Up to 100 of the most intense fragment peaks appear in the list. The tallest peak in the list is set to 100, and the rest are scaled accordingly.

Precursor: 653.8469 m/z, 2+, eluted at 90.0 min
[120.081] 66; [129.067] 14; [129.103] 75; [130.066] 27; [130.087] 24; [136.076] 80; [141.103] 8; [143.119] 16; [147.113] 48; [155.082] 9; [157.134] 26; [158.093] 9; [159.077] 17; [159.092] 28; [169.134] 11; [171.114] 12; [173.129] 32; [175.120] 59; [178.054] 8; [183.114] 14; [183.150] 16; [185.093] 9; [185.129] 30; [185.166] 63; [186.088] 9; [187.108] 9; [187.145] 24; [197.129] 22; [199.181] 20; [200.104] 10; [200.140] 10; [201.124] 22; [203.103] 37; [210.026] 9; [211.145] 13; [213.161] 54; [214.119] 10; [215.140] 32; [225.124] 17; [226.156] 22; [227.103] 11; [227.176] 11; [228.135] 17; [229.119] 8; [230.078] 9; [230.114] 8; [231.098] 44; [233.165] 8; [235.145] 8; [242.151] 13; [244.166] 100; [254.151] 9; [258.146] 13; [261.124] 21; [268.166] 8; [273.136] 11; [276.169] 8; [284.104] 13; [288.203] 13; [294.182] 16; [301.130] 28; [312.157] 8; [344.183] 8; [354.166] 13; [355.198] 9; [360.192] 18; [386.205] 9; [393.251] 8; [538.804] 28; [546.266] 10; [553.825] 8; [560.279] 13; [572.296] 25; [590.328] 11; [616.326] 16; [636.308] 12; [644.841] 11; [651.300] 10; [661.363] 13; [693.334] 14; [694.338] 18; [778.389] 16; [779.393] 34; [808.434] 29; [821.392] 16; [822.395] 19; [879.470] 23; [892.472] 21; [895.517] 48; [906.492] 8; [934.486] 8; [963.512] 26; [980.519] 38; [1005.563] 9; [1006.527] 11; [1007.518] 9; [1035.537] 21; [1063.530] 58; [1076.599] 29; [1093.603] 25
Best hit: TELGLDLGLEPK with a sodium ion in place of a proton (+21.982 Da) (unlocalised)
Confidence: 0.90
Species: Homo sapiens; Precursor neutral mass: 1305.679 Da
Annotation: y1-H2O at 129.103 | y1-NH3 at 130.087 | y1 at 147.113 | a2 at 203.103 | y2-H2O at 226.156 | b2 at 231.098 | y2 at 244.166 | b3 at 344.183 | y3-H2O at 355.198 | y10(2+) at 538.804 | prec-H2O(2+) at 644.841 | b6 at 651.300 | y8 at 906.492 | b9 at 934.486 | y9 at 963.512 | a10 at 1035.537 | b10 at 1063.530 | y10 at 1076.599

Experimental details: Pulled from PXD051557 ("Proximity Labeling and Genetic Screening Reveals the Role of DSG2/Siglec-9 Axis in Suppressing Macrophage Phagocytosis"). The origin of the sample is Homo sapiens. Protease for the digest: trypsin. The fragmentation method was HCD, and the measurements were made on Q Exactive.